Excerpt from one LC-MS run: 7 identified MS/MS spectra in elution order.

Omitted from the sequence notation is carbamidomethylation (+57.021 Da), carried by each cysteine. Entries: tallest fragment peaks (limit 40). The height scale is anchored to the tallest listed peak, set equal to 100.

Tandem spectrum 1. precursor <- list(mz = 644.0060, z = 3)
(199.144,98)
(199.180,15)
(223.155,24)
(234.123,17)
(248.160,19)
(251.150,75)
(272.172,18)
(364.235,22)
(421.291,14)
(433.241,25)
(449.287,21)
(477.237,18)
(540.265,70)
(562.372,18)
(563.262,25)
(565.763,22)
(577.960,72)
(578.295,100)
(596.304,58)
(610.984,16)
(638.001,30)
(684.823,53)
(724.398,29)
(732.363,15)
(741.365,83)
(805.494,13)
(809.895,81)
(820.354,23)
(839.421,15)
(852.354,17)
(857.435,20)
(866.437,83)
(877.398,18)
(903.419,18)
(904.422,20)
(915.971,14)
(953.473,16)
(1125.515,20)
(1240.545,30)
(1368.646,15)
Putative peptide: VVLHLKDGDNDKYGQTK (near certain, 99%)
Error: +0.3 ppm
Intensity explained: 88%
Protein match: Putative phosphatidylinositol transporter protein (CTHT_0017550, G0S2K5)
Precursor neutral mass: 1928.996 Da
Annotation: 248.160 y2, 433.241 y4, 596.304 y5, 724.398 y6, 839.421 y7, 953.473 y8, 477.237 y8^2, 1125.515 y10, 563.262 y10^2, 1240.545 y11, 1368.646 y12, 684.823 y12^2, 741.365 y13^2, 809.895 y14^2, 540.265 y14^3, 866.437 y15^2, 577.960 y15^3, 915.971 y16^2, 610.984 y16^3, 199.144 b2, 449.287 b4, 562.372 b5, 805.494 b7, 578.295 y5-H2O, 732.363 y13-H2O^2, 857.435 y15-H2O^2, 421.291 a4, 638.001 parent-H2O^3, 223.155 internal-LH-CO, 251.150 internal-LH, 364.235 internal-LHL

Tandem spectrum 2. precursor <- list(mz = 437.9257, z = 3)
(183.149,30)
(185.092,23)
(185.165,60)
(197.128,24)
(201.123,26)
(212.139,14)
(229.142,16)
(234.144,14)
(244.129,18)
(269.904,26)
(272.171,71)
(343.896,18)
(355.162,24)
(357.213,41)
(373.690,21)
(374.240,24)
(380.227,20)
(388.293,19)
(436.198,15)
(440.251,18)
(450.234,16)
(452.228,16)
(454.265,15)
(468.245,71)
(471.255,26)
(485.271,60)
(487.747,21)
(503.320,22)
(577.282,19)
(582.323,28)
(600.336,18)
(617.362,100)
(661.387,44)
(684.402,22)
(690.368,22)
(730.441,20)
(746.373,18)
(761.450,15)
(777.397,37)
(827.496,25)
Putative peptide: KDIQPLNDKLK (near certain, 99%)
Error: -0.4 ppm
Intensity explained: 39%
Protein match: Fatty acid synthase subunit alpha (CTHT_0037740, G0S866)
Precursor neutral mass: 1310.755 Da
Annotation: 388.293 y3, 503.320 y4, 617.362 y5, 730.441 y6, 827.496 y7, 244.129 b2, 357.213 b3, 485.271 b4, 582.323 b5, 600.336 y5-NH3, 468.245 b4-NH3, 471.255 internal-LNDK

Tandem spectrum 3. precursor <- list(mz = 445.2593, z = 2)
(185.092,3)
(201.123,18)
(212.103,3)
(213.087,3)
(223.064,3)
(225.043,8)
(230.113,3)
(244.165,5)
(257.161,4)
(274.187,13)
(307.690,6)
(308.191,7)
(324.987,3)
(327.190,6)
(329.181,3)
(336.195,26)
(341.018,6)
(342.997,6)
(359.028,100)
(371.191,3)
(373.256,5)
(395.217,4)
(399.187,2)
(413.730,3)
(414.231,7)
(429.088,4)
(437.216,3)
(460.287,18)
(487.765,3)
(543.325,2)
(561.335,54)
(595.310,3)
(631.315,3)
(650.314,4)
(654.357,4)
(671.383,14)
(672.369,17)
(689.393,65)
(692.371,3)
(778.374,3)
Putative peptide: SLQTSVVR (near certain, 99%)
Error: +1.3 ppm
Intensity explained: 54%
Protein match: Putative recessive suppressor of secretory protein (CTHT_0073800, G0SHY3)
Precursor neutral mass: 888.504 Da
Annotation: 274.187 y2, 373.256 y3, 460.287 y4, 561.335 y5, 689.393 y6, 201.123 b2, 329.181 b3, 257.161 y2-NH3, 543.325 y5-H2O, 671.383 y6-H2O, 672.369 y6-NH3, 336.195 y6-H2O^2, 212.103 internal-QT-H2O, 230.113 internal-QT

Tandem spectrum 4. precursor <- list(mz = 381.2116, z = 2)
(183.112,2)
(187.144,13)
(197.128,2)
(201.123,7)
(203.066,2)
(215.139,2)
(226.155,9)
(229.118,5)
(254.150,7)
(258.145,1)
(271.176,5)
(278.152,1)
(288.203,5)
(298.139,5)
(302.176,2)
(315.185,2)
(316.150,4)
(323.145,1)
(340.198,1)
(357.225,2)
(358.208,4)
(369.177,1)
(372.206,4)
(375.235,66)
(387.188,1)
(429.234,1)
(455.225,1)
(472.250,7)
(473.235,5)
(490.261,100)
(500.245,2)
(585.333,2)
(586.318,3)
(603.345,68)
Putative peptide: GTLDSLR (near certain, 98%)
Error: +1.0 ppm
Intensity explained: 95%
Protein match: Glucosidase 2 subunit beta (CTHT_0046400, G0S9M2)
Precursor neutral mass: 760.409 Da
Annotation: 288.203 y2, 375.235 y3, 490.261 y4, 603.345 y5, 302.176 y5^2, 387.188 b4, 271.176 y2-NH3, 357.225 y3-H2O, 358.208 y3-NH3, 472.250 y4-H2O, 473.235 y4-NH3, 585.333 y5-H2O, 586.318 y5-NH3, 254.150 b3-H2O, 369.177 b4-H2O, 372.206 parent-H2O^2, 183.112 internal-SL-H2O, 187.144 internal-TL-CO, 197.128 internal-TL-H2O, 201.123 internal-SL, 203.066 internal-DS, 215.139 internal-TL, 229.118 internal-LD, 298.139 internal-LDS-H2O, 316.150 internal-LDS, 429.234 internal-LDSL

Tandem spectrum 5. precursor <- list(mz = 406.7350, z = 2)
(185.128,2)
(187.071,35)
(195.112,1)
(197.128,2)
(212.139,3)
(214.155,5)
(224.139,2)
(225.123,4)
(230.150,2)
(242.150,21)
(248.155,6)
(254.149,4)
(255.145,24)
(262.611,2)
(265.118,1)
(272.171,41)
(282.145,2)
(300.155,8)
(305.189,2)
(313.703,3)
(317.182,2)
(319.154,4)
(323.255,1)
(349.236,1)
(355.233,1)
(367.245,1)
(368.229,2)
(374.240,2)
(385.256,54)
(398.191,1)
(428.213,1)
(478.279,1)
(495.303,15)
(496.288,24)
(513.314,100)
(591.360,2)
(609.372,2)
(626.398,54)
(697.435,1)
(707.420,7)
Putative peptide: DALQIPR (near certain, 99%)
Error: +0.3 ppm
Intensity explained: 89%
Protein match: Mitochondrial respiratory chain complexes assembly protein rca1-like protein (CTHT_0029080, G0S820)
Precursor neutral mass: 811.455 Da
Annotation: 272.171 y2, 385.256 y3, 513.314 y4, 626.398 y5, 313.703 y5^2, 697.435 y6, 187.071 b2, 300.155 b3, 428.213 b4, 255.145 y2-NH3, 367.245 y3-H2O, 368.229 y3-NH3, 495.303 y4-H2O, 496.288 y4-NH3, 609.372 y5-NH3, 305.189 y5-NH3^2, 282.145 b3-H2O, 185.128 internal-AL, 214.155 internal-LQ-CO, 242.150 internal-LQ, 355.233 internal-LQI

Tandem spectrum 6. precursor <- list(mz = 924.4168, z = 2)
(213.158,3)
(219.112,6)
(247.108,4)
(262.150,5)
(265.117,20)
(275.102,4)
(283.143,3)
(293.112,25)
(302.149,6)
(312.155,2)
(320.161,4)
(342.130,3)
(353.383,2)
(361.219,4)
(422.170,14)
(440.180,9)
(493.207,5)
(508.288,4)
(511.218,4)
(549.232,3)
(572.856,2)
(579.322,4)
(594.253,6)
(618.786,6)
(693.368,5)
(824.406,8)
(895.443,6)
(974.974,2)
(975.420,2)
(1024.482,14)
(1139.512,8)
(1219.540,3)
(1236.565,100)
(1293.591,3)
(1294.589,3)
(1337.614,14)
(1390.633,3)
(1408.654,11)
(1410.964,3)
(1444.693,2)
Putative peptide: EYFATPDEAMNAFVSR (near certain, 99%)
Error: -0.3 ppm
Intensity explained: 90%
Protein match: Uncharacterized protein (CTHT_0054260, G0SBP0)
Precursor neutral mass: 1846.819 Da
Annotation: 262.150 y2, 361.219 y3, 508.288 y4, 579.322 y5, 693.368 y6, 824.406 y7, 895.443 y8, 1024.482 y9, 1139.512 y10, 1236.565 y11, 618.786 y11^2, 1337.614 y12, 1408.654 y13, 293.112 b2, 440.180 b3, 511.218 b4, 1219.540 y11-NH3, 1390.633 y13-H2O, 275.102 b2-H2O, 422.170 b3-H2O, 493.207 b4-H2O, 594.253 b5-H2O, 265.117 a2, 219.112 internal-FA, 302.149 internal-FAT-H2O, 320.161 internal-FAT, 342.130 internal-PDE

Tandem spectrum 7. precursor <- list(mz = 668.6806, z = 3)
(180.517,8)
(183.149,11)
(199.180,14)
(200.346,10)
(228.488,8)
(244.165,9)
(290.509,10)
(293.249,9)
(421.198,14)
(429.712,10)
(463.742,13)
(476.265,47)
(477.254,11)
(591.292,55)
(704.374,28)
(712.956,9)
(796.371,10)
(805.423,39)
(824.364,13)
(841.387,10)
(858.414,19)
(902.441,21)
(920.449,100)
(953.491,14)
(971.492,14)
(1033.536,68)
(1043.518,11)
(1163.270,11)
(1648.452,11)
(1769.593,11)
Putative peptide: QKMELNNLLDTIDGLMR (very likely, 90%)
Error: +1.0 ppm
Intensity explained: 71%
Protein match: EDC4-like protein pdc1 beta-propeller domain-containing protein (CTHT_0007720, G0RYS4)
Precursor neutral mass: 2003.020 Da
Annotation: 476.265 y4, 591.292 y5, 704.374 y6, 805.423 y7, 920.449 y8, 1033.536 y9, 858.414 b7, 429.712 b7^2, 971.492 b8, 902.441 y8-H2O, 841.387 b7-NH3, 421.198 b7-NH3^2, 953.491 b8-H2O

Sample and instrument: Organism of origin: Thermochaetoides thermophila. Purified complex I reduced with TCEP, alkylated with IAA, digested on S-Trap, C18 desalted; nanoLC on 50 cm C18 column, 45 min gradient, Orbitrap Fusion Lumos data-dependent HCD. Sample conditions: material: purified mitochondrial complex I. Cleavage enzyme: trypsin. Instrument used: Orbitrap Fusion Lumos. Fragmentation used: HCD.